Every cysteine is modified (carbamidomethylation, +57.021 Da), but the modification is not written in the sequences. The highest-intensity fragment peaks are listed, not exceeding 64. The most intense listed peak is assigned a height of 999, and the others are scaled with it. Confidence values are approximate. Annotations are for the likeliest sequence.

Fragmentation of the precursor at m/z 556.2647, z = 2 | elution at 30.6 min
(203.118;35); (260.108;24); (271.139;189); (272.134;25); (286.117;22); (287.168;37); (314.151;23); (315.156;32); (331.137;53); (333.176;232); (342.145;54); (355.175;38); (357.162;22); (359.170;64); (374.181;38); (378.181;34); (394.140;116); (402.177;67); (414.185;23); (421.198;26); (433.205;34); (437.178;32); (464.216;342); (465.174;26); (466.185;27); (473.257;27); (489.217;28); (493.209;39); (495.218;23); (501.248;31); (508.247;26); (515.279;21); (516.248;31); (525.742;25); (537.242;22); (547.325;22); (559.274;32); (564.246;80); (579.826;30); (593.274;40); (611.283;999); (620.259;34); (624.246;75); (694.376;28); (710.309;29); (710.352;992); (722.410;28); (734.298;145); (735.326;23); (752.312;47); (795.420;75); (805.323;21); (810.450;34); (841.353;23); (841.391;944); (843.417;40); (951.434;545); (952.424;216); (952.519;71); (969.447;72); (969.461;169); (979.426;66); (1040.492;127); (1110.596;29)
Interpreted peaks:
611.283 → y5
710.352 → y6
841.391 → y7
951.434 → y8-H2O
464.216 → y4
333.176 → y3
952.424 → y8-NH3
271.139 → b3
1040.492 → y9
394.140 → int(FMD)
969.447 → y8
402.177 → b4
359.170 → int(QMV)
593.274 → y5-H2O
493.209 → int(VFMD)
374.181 → a4
378.181 → int(MVF)
501.248 → b5
421.198 → y7²⁺
260.108 → int(QM)
Possible sequences: {"AAQMVFMDAK": "99%"}
Modifications: none
Elemental formula: C48H78N12O14S2
Calculated monoisotopic mass: 1110.5202 Da
Error: -4.8 ppm
Matched intensity: 74%
Bonds covered: 7 of 9
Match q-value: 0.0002
Precursor neutral mass: 1110.515 Da
Order not fixed by the main ion series: D8-K10

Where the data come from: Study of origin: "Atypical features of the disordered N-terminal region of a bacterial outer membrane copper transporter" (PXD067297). Sample: Caulobacter vibrioides NA1000. Conditions of this sample: strain: NA1000; medium: PYE. The digest was prepared with trypsin. For these measurements the instrument was timsTOF Pro.